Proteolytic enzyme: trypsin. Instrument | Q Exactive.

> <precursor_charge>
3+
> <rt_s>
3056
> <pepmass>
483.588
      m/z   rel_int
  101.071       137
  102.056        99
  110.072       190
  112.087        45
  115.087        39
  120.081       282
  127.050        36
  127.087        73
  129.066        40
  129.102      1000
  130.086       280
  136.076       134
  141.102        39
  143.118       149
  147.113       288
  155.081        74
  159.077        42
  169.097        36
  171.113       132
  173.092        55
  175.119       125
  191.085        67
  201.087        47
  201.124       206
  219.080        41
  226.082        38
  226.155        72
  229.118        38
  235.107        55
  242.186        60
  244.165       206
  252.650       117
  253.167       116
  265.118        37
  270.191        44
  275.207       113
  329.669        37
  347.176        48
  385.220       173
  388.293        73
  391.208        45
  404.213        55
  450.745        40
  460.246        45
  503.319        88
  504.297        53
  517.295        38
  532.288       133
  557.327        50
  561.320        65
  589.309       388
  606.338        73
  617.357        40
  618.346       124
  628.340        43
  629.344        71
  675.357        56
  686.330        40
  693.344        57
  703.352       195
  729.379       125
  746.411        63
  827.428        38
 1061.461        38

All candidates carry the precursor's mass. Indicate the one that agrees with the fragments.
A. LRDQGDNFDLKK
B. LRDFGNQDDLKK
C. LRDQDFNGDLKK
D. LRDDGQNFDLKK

B. Counting the matched b and y ions gives 7 for A, 12 for B, 7 for C and 7 for D.

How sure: near certain, 99%
Fragment ions: y1 147.113 | y2 275.207 | y3 388.293 | y4 503.319 | y5 618.346 | y6 746.411 | b2 270.191 | b3 385.220 | b4 532.288 | b5 589.309 | b6 703.352 | b9 1061.461 | y1-H2O 129.102 | y1-NH3 130.086 | y6-NH3 729.379 | b2-NH3 253.167 | b2-NH3++ 127.087 | b6-NH3 686.330 | a6 675.357 | imm(Q) 101.071 | imm(R-NH3) 112.087 | imm(F) 120.081